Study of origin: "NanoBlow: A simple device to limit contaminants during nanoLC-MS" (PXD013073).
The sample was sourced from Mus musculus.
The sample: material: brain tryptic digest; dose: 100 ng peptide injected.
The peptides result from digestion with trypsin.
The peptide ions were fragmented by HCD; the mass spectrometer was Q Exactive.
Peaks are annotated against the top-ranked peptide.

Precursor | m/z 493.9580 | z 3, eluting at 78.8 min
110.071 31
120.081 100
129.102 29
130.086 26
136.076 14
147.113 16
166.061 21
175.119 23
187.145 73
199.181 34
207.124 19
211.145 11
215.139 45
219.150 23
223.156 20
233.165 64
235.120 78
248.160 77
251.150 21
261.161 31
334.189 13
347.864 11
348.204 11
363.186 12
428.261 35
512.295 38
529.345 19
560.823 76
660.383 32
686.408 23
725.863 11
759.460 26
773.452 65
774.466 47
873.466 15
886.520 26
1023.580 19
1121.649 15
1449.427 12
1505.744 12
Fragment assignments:
147.113: y1 +K
248.160: y2 +T
363.186: y3 +D
686.408: y6 +PLL
773.452: y7 +S
886.520: y8 +I
1023.580: y9 +H
512.295: y9(2+)
560.823: y10(2+) +P
261.161: b2 +IF
129.102: y1-18
130.086: y1-17
233.165: a2
207.124: PH-28 internal
211.145: PL internal
223.156: HI-28 internal
235.120: PH internal
251.150: HI internal
334.189: VPH internal
348.204: PHI internal
110.071: immonium H
120.081: immonium F
Plausible peptides:
- IFVPHISPLLDTK [99%]
Explained intensity: 63%
Observed mass: 1478.852 Da
Order not shown by the fragments: I1-F2, P8-L10